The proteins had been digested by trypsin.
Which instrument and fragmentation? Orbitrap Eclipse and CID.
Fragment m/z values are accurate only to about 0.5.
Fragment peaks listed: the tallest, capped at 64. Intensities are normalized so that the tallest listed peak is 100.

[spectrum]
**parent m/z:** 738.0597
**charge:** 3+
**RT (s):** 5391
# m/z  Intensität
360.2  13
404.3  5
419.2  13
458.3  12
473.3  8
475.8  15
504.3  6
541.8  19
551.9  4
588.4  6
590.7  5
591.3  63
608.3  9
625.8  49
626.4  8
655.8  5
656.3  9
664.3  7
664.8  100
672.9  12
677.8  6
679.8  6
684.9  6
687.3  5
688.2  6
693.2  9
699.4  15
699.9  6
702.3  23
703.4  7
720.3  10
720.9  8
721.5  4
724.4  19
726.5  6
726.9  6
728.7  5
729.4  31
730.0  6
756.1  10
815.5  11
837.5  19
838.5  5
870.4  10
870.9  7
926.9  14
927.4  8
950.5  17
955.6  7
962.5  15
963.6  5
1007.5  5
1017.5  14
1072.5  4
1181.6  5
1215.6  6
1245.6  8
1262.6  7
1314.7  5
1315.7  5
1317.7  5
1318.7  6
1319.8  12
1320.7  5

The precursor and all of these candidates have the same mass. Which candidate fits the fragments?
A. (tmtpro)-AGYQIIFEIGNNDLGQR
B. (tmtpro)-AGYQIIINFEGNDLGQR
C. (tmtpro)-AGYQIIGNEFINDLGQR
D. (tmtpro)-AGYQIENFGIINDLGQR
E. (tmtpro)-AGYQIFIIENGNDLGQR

Answer: C

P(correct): 0.99
Annotation:
360.2	y3
419.2	b5 2+
473.3	y4
475.8	b6 2+
588.4	y5
625.8	b9 2+
699.4	b10 2+
702.3	y6
703.4	y6 iso1
724.4	b4
756.1	b11 2+
815.5	y7
837.5	b5
838.5	b5 iso1
870.4	b13 2+
926.9	b14 2+
950.5	b6
955.6	b15 2+
962.5	y8
963.6	y8 iso1
1007.5	b7
1245.6	y11-NH3
1262.6	y11